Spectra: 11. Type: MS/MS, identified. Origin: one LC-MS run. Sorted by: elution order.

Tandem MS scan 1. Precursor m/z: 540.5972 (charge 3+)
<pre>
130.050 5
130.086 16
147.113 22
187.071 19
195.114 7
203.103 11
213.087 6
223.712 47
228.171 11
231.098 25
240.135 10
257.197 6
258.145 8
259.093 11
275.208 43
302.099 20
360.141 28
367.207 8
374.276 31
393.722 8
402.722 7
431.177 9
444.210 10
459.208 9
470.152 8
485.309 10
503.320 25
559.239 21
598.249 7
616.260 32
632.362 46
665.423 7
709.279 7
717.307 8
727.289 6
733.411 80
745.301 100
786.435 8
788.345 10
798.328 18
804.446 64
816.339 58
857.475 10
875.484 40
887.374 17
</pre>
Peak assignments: 147.113 = y1 +K, 275.208 = y2 +K, 374.276 = y3 +V, 503.320 = y4 +E, 632.362 = y5 +E, 733.411 = y6 +T, 367.207 = y6^2, 804.446 = y7 +A, 875.484 = y8 +A, 258.145 = b2 +KE, 444.210 = b4 +GE, 559.239 = b5 +D, 616.260 = b6 +G, 745.301 = b7 +E, 816.339 = b8 +A, 887.374 = b9 +A, 130.086 = y1-NH3, 257.197 = y2-H2O, 485.309 = y4-H2O, 786.435 = y7-H2O, 393.722 = y7-H2O^2, 857.475 = y8-H2O, 240.135 = b2-H2O, 598.249 = b6-H2O, 727.289 = b7-H2O, 798.328 = b8-H2O, 717.307 = a7, 788.345 = a8, 187.071 = internal EG, 203.103 = internal TE-CO, 213.087 = internal TE-H2O, 228.171 = internal VK, 231.098 = internal TE, 259.093 = internal EE, 302.099 = internal GED, 360.141 = internal TEE, 431.177 = internal ATEE, 459.208 = internal TEEV
Peptide: KEGEDGEAATEEVKK, near certain
Modifications: none | Species: Cajanus cajan

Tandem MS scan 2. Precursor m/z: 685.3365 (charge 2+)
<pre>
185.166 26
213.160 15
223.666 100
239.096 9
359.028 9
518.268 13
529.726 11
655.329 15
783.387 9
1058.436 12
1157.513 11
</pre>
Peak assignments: 518.268 = y5, 655.329 = y6 +H, 783.387 = y7 +Q, 1058.436 = y9 +C[Carbamidomethyl]D, 529.726 = y9^2, 1157.513 = y10 +V, 213.160 = b2 +LV, 185.166 = a2
Peptide: LVVC[Carbamidomethyl]DQHGSQAR, very likely
Modifications: carbamidomethylation on C4

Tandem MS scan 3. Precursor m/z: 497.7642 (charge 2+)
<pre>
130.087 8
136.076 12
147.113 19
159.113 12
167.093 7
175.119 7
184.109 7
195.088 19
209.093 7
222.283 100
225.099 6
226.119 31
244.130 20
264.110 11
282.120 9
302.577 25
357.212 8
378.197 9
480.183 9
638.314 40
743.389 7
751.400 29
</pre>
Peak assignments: 147.113 = y1 +K, 638.314 = y6, 751.400 = y7 +I, 244.130 = b2 +DK, 357.212 = b3 +I, 130.087 = y1-NH3, 226.119 = b2-H2O, 136.076 = imm Y
Peptide: DKIGAEYAK, very likely
Modifications: none | Species: Cajanus cajan

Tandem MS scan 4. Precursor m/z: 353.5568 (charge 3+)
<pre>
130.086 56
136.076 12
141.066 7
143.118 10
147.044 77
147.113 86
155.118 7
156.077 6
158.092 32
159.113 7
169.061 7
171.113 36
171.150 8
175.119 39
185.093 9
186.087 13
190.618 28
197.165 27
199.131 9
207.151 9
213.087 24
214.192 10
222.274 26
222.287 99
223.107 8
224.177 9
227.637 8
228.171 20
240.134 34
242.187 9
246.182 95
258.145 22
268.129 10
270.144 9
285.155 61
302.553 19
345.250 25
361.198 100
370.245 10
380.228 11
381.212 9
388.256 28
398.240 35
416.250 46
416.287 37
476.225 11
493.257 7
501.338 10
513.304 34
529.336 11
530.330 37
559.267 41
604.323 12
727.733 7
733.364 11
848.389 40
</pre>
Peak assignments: 147.113 = y1 +K, 246.182 = y2 +V, 345.250 = y3 +V, 416.287 = y4 +A, 530.330 = y5 +N, 242.187 = b2 +KI, 416.250 = b4 +SS, 529.336 = b5 +I, 130.086 = y1-NH3, 228.171 = y2-H2O, 513.304 = y5-NH3, 224.177 = b2-H2O, 398.240 = b4-H2O, 214.192 = a2, 388.256 = a4, 501.338 = a5, 285.155 = internal NAV
Peptide: KISSINAVVK, near certain
Modifications: none | Species: Cajanus cajan

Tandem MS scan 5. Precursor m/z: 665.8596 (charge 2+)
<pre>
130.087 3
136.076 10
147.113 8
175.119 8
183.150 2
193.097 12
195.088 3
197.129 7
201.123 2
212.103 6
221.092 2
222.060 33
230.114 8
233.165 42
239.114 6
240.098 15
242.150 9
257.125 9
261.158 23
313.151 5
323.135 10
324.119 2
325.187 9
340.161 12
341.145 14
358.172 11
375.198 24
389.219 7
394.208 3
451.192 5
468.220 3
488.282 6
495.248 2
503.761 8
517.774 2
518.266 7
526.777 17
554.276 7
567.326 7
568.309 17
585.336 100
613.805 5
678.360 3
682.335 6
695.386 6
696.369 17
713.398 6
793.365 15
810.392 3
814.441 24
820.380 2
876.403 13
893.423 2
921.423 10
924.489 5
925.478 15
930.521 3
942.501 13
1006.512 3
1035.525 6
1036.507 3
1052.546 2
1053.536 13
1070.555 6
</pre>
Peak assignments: 147.113 = y1 +K, 375.198 = y4 +NGG, 488.282 = y5 +L, 585.336 = y6 +P, 713.398 = y7 +Q, 814.441 = y8 +T, 942.501 = y9 +Q, 261.158 = b2 +FL, 389.219 = b3 +Q, 1070.555 = b9, 130.087 = y1-NH3, 358.172 = y4-NH3, 568.309 = y6-NH3, 696.369 = y7-NH3, 924.489 = y9-H2O, 925.478 = y9-NH3, 526.777 = y10-H2O^2, 1052.546 = b9-H2O, 1053.536 = b9-NH3, 233.165 = a2, 212.103 = internal QT-H2O, 230.114 = internal QT, 242.150 = internal LQ, 257.125 = internal QQ, 325.187 = internal PLN
Peptide: FLQQTQPLNGGK, near certain
Modifications: none | Species: Cajanus cajan

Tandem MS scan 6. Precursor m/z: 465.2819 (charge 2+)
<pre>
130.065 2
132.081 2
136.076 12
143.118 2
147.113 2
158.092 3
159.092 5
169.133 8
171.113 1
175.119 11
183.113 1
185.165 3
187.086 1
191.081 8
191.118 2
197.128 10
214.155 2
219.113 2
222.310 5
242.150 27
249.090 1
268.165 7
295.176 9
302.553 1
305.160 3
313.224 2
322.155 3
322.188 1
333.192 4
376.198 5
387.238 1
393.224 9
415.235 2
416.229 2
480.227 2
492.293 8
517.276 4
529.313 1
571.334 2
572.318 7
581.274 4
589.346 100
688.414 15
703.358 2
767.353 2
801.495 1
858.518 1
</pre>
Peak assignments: 175.119 = y1 +R, 322.188 = y2 +F, 393.224 = y3 +A, 492.293 = y4 +V, 589.346 = y5 +P, 295.176 = y5^2, 688.414 = y6 +V, 801.495 = y7 +I, 858.518 = y8 +G, 242.150 = b3 +AGI, 158.092 = y1-NH3, 305.160 = y2-NH3, 376.198 = y3-NH3, 572.318 = y5-NH3, 214.155 = a3, 143.118 = internal GI-CO, 169.133 = internal VP-CO, 171.113 = internal GI, 191.118 = internal AF-CO, 197.128 = internal VP, 219.113 = internal AF, 268.165 = internal PVA, 415.235 = internal PVAF
Peptide: AGIVPVAFR, near certain
Modifications: none

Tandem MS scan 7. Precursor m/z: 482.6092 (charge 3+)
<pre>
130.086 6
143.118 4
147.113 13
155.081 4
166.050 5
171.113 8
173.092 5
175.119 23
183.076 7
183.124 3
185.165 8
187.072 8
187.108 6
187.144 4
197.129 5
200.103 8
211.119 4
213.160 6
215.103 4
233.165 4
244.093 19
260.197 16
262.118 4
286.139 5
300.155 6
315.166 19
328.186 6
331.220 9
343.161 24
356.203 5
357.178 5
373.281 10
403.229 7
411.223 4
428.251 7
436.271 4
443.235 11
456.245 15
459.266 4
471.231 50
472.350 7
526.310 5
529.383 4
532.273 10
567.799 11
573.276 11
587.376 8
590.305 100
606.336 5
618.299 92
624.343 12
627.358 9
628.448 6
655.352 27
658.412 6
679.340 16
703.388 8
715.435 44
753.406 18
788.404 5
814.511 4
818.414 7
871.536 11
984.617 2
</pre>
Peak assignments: 147.113 = y1 +K, 260.197 = y2 +L, 373.281 = y3 +I, 187.144 = y3^2, 472.350 = y4 +V, 587.376 = y5 +D, 658.412 = y6 +A, 715.435 = y7 +G, 471.231 = b5, 618.299 = b6 +F, 788.404 = b8 +LG, 130.086 = y1-NH3, 211.119 = b2-NH3, 443.235 = a5, 590.305 = a6, 244.093 = internal EGG, 262.118 = internal GGF, 286.139 = internal ADV, 328.186 = internal DVI, 343.161 = internal GADV, 357.178 = internal LGAD
Peptide: RAEGGFLGADVILK, near certain
Modifications: none | Species: Cajanus cajan
Looks chimeric with: RAQLGEIFELDR, 3+, precursor 482.93. Ions: 175.119 = y1, 356.203 = b3, 403.229 = y3, 526.310 = b5, 532.273 = y4, 655.352 = b6, 679.340 = y5

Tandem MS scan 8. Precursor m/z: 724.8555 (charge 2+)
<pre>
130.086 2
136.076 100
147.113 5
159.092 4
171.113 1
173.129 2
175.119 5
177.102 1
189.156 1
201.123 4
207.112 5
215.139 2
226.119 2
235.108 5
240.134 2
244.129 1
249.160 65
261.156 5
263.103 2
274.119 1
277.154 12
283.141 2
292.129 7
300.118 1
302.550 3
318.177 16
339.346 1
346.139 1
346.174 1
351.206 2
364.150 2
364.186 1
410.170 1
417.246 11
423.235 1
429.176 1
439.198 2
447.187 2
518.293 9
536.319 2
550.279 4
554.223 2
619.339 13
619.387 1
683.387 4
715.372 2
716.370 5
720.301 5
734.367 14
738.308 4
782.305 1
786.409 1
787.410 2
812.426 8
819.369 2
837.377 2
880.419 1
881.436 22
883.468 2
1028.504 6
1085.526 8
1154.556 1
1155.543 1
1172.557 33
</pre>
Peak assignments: 147.113 = y1 +K, 261.156 = y2 +N, 318.177 = y3 +G, 417.246 = y4 +V, 518.293 = y5 +T, 619.339 = y6 +T, 734.367 = y7 +D, 881.436 = y8 +F, 1028.504 = y9 +F, 1085.526 = y10 +G, 1172.557 = y11 +S, 277.154 = b2 +YL, 364.186 = b3 +S, 130.086 = y1-NH3, 244.129 = y2-NH3, 1154.556 = y11-H2O, 346.174 = b3-H2O, 249.160 = a2, 173.129 = internal LS-CO, 201.123 = internal LS, 235.108 = internal FD-CO, 263.103 = internal FD, 274.119 = internal SGF-H2O, 292.129 = internal SGF, 346.139 = internal FDT-H2O, 364.150 = internal FDT, 410.170 = internal FFD, 439.198 = internal SGFF, 136.076 = imm Y
Peptide: YLSGFFDTTVGNK, near certain
Modifications: none

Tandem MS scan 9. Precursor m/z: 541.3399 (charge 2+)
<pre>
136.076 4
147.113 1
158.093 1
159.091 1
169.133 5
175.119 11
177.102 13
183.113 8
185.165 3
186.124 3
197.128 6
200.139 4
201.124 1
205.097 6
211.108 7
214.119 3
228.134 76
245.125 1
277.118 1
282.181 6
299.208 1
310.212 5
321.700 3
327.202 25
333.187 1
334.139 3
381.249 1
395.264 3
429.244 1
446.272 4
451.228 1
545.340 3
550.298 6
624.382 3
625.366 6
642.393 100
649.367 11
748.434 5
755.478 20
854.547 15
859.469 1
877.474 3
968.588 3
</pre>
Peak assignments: 175.119 = y1 +R, 333.187 = y3 +AS, 446.272 = y4 +L, 545.340 = y5 +V, 642.393 = y6 +P, 321.700 = y6^2, 755.478 = y7 +I, 854.547 = y8 +V, 968.588 = y9 +N, 228.134 = b2 +LN, 327.202 = b3 +V, 158.093 = y1-NH3, 245.125 = y2-NH3, 429.244 = y4-NH3, 624.382 = y6-H2O, 625.366 = y6-NH3, 211.108 = b2-NH3, 200.139 = a2, 299.208 = a3, 169.133 = internal PV-CO, 186.124 = internal NV-CO, 197.128 = internal PV, 214.119 = internal NV, 310.212 = internal VIP, 381.249 = internal PVLA
Peptide: LNVIPVLASR, near certain
Modifications: none | Species: Cajanus cajan

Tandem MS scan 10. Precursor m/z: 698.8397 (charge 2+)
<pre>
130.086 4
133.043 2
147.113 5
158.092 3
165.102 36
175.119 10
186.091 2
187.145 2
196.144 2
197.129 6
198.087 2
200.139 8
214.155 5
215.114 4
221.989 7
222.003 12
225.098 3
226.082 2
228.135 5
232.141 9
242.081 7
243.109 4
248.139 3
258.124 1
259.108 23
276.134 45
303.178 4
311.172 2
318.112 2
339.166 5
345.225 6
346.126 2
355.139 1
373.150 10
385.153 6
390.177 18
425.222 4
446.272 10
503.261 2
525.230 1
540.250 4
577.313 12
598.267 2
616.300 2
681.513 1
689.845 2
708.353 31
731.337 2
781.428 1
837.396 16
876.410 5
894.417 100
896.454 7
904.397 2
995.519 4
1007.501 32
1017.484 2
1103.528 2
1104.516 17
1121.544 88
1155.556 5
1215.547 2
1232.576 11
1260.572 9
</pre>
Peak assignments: 175.119 = y1 +R, 232.141 = y2 +G, 345.225 = y3 +L, 446.272 = y4 +T, 577.313 = y5 +M, 708.353 = y6 +M, 837.396 = y7 +E, 894.417 = y8 +G, 1007.501 = y9 +L, 1121.544 = y10 +N, 276.134 = b2 +FQ, 390.177 = b3 +N, 503.261 = b4 +L, 158.092 = y1-NH3, 215.114 = y2-NH3, 876.410 = y8-H2O, 1103.528 = y10-H2O, 1104.516 = y10-NH3, 1232.576 = y11-NH3, 616.300 = y11-H2O^2, 258.124 = b2-H2O, 259.108 = b2-NH3, 373.150 = b3-NH3, 248.139 = a2, 200.139 = internal NL-CO, 228.135 = internal NL, 243.109 = internal QN, 318.112 = internal GEM
Peptide: FQNLGEMMTLGR, near certain
Modifications: none | Species: Cajanus cajan

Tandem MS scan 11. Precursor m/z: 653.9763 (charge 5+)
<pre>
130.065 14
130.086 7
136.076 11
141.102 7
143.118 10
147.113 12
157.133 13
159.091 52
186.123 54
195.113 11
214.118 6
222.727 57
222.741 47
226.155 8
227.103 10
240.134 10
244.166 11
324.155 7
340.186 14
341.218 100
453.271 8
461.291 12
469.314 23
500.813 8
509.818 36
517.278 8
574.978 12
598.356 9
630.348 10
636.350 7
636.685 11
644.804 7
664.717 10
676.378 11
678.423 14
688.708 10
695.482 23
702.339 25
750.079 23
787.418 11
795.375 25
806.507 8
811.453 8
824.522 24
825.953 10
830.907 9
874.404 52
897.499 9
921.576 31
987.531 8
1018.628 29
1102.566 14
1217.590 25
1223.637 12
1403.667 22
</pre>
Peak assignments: 147.113 = y1 +K, 244.166 = y2 +P, 341.218 = y3 +P, 469.314 = y4 +K, 695.482 = y6 +LI, 824.522 = y7 +E, 921.576 = y8 +P, 461.291 = y8^2, 1018.628 = y9 +P, 509.818 = y9^2, 598.356 = b6, 897.499 = b9 +AVE, 636.350 = b18^3, 750.079 = b21^3 +LLD, 130.086 = y1-NH3, 226.155 = y2-H2O, 806.507 = y7-H2O, 500.813 = y9-H2O^2, 157.133 = a2, 324.155 = internal PPE, 340.186 = internal PEL, 453.271 = internal PELI, 678.423 = internal PPELIK, 136.076 = imm Y, 636.685 = b18^3+i
Peptide: ALKDGIAVEKPIYNHVTGLLDPPELIKPPK, very likely
Modifications: none | Species: Cajanus cajan

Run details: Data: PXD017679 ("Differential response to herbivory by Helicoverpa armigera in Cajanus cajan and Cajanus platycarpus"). The biological material was derived from Cajanus cajan. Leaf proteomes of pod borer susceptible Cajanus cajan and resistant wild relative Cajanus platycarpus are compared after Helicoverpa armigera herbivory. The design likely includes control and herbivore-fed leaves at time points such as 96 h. Recorded for this sample: material: leaf. Digestion: trypsin. Source instrument: Q Exactive HF.